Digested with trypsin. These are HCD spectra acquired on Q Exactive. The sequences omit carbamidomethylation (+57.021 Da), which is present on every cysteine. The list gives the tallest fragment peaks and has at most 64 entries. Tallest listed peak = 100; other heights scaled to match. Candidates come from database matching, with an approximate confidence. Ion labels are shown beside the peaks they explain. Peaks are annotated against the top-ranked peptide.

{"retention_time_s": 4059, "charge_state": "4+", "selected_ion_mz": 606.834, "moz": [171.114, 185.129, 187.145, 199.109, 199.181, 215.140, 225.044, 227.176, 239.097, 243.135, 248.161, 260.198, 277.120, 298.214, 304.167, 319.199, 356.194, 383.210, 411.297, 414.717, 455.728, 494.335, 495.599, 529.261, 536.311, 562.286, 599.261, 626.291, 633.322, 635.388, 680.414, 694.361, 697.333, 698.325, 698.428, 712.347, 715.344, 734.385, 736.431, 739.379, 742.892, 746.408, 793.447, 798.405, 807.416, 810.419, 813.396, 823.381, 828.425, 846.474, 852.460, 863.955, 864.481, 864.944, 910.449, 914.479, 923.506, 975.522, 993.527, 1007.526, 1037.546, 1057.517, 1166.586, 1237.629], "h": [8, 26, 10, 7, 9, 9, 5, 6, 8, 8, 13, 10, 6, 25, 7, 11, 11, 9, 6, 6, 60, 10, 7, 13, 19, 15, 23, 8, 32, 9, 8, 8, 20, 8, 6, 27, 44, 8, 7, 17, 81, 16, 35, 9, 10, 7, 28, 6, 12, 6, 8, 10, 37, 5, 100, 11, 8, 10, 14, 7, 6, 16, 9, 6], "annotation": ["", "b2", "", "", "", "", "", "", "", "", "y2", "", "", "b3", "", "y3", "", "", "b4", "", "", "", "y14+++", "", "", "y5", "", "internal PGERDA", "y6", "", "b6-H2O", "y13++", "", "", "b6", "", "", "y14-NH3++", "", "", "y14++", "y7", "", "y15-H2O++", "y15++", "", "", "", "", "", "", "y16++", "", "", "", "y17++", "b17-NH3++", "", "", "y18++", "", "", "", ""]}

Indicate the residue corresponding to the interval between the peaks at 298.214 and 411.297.
The residue mass of leucine or isoleucine (L/I) is 113.084, which matches the gap of 113.083.

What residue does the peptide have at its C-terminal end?
The residue is lysine (K).

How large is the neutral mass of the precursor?
Evaluating 4 × (m/z − 1.00728) gives 2423.307 Da.

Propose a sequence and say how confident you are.
AILLWTLEPGERDALLANEATK
Probability: 99%
Apparently also in the isolation window: QTSPPFGLEAGTVFELK [z=3] - y2 260.198, y4 536.311, b7 715.344, y6 736.431, y7 793.447, b8 828.425, y8 864.481, y9 993.527